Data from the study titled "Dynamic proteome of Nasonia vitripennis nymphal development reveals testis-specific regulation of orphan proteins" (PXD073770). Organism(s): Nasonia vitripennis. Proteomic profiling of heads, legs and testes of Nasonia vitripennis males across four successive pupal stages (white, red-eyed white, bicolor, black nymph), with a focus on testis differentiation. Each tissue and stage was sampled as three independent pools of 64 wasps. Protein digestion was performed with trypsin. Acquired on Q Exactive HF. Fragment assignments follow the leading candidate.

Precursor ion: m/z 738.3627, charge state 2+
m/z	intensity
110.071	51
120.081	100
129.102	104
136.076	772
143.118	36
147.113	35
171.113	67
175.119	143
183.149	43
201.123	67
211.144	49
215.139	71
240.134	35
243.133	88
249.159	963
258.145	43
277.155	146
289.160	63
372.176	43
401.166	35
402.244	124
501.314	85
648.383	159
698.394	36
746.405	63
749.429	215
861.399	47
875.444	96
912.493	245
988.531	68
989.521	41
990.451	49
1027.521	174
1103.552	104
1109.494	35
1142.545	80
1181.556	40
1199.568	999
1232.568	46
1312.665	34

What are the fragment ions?
y10 (1199.57), a2 (249.16), Imm-Y (136.08), y7 (912.49), y6 (749.43), y8 (1027.52), y5 (648.38), b2 (277.16), y1 (175.12), y3 (402.24), Imm-F (120.08), y4 (501.31), y9 (1142.55), int(IG) (171.11), y2 (289.16), y10-H2O (1181.56), int(IG-CO) (143.12), int(IGDD) (401.17)

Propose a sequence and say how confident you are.
YIGDDYTFVINR
Est. probability: 99%
Runners-up: nothing close

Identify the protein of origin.
non-specific serine/threonine protein kinase (A0A7M7T6N7), residues 8829 to 8840; number of other genes with the same peptide: 9.

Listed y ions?
y1, y2, y3, y4, y5, y6, y7, y8, y9 and y10.

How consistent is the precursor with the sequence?
Theory gives m/z 738.3619; the error is then +1.1 ppm.

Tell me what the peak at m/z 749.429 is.
The ion observed at m/z 749.429 is y6. It represents the last 6 residues (TFVINR), charge 1+.